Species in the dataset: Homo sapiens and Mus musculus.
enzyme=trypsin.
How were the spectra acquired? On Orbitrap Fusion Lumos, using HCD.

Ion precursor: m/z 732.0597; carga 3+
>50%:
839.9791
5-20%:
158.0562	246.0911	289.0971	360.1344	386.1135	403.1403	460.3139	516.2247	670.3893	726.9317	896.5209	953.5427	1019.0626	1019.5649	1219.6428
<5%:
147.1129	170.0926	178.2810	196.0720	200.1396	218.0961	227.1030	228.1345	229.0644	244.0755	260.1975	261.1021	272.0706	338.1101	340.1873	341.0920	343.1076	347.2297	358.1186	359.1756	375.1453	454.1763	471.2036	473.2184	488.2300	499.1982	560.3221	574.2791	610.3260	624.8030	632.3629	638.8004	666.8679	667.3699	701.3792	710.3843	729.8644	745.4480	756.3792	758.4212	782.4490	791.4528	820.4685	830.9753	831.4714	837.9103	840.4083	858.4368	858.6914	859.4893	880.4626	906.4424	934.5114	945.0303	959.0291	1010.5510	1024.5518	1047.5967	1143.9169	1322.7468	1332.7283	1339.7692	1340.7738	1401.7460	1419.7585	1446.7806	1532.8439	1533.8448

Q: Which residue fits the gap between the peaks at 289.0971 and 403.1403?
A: The gap comes to 114.0432. The residue that fits is asparagine (N), residue mass 114.0429.

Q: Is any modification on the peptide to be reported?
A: Modified: yes (carbamylation on the N-terminus).

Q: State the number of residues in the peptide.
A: 19 residues in total.

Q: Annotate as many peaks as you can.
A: {"147.11": "y1 +K", "260.20": "y2 +I", "347.23": "y3 +S", "460.31": "y4 +I", "632.36": "y6 +GD", "745.45": "y7 +I", "859.49": "y8 +N", "1339.77": "y12", "670.39": "y12^2+", "726.93": "y13^2+ +I", "791.45": "y14^2+ +E", "839.98": "y15^2+ +P", "896.52": "y16^2+ +L", "953.54": "y17^2+ +N", "1019.06": "y18^2+ +M", "158.06": "b1 +[+43.0058]-N", "289.10": "b2 +M", "403.14": "b3 +N", "516.22": "b4 +L", "1322.75": "y12-17", "782.45": "y14-18^2+", "830.98": "y15-18^2+", "831.47": "y15-17^2+", "945.03": "y17-17^2+", "1010.55": "y18-17^2+", "272.07": "b2-17", "386.11": "b3-17", "499.20": "b4-17", "261.10": "a2", "375.15": "a3", "488.23": "a4", "200.14": "int(NL-28)", "218.10": "int(MN-28)", "227.10": "int(PE)", "228.13": "int(NL)", "246.09": "int(MN)", "340.19": "int(LPE)", "359.18": "int(MNL)", "1019.56": "y18^2+ 13C", "1340.77": "y12 13C"}

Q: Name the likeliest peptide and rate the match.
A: [+43.0058]-NMNLPEIPRNINIGDISIK
Estimated probability: 0.85
Next best: nothing close

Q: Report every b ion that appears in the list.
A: b1, b2, b3 and b4.